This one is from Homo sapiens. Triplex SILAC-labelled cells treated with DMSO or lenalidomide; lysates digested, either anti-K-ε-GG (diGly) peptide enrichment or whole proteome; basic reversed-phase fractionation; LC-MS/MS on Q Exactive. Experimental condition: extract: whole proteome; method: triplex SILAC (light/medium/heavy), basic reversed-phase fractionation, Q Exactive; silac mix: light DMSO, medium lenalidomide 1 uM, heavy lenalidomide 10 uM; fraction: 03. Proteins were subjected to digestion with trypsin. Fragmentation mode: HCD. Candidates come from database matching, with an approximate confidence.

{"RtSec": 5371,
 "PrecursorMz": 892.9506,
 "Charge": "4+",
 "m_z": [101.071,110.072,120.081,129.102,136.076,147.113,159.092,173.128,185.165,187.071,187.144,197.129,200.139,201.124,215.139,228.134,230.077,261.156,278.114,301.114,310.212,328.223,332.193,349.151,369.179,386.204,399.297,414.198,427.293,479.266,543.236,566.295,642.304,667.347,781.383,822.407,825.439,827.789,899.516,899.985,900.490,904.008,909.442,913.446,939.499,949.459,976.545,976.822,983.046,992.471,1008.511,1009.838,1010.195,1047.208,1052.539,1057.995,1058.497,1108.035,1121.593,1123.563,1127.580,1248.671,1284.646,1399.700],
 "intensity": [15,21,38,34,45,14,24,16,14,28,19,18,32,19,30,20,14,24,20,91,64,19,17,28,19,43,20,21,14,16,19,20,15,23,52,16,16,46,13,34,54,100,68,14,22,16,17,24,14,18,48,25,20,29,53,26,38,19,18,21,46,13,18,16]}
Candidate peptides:
1) ADNIEVFAQGHGIIQVDKAYDYLVQNTSFANK	99%
Mods: none | Theoretical neutral mass: 3567.7634 Da | Matched intensity: 39% | Bonds covered: 17 of 31 | Protein: Tripeptidyl-peptidase 2 (TPP2, P29144) | Taxon: Homo sapiens | Precursor neutral mass: 3567.773 Da
Fragment ions: 101.071 Imm-Q, 110.072 Imm-H, 120.081 Imm-F, 129.102 y1-H2O, 136.076 Imm-Y, 147.113 y1, 187.071 b2, 261.156 y2, 301.114 b3, 332.193 y3, 386.204 a4, 414.198 b4, 479.266 y4, 543.236 b5, 566.295 y5, 642.304 b6, 667.347 y6, 781.383 y7, 909.442 y8, 1008.511 y9, 1121.593 y10, 1284.646 y11, 1399.700 y12